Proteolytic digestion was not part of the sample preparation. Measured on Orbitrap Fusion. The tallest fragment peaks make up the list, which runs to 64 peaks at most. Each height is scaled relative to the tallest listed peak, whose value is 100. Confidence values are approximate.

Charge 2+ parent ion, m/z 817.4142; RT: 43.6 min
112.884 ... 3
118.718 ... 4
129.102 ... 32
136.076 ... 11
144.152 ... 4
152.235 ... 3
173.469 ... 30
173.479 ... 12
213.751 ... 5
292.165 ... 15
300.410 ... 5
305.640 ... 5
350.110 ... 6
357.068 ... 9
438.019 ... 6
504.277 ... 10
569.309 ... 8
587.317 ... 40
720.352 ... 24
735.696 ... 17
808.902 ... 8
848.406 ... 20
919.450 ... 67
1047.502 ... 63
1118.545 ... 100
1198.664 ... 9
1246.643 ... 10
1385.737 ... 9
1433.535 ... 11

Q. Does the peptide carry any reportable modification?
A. Yes, as follows: cyclisation to pyroglutamate on the N-terminus.

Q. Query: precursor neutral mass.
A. 1632.814 Da. Working: subtract the proton mass 1.00728 from the m/z, then multiply by 2.

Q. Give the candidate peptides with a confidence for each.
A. [Gln->pyro-Glu]-QIYKAQAQTDRESL
Confidence: very high, 99%

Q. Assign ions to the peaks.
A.
* 136.076 = imm(Y)
* 292.165 = int(YK)
* 504.277 = y4
* 569.309 = b5-H2O
* 587.317 = b5
* 720.352 = y6
* 808.902 = precursor-NH3^2
* 848.406 = y7
* 919.450 = y8
* 1047.502 = y9
* 1118.545 = y10
* 1246.643 = y11

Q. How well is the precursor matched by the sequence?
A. The error is +1.9 ppm relative to the theoretical m/z of 817.4127.

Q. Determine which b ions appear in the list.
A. b5.

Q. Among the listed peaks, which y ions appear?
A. y4, y6, y7, y8, y9, y10 and y11.

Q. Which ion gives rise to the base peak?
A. At m/z 1118.545 the ion is y10, which denotes the last 10 residues (AQAQTDRESL), charge 1+.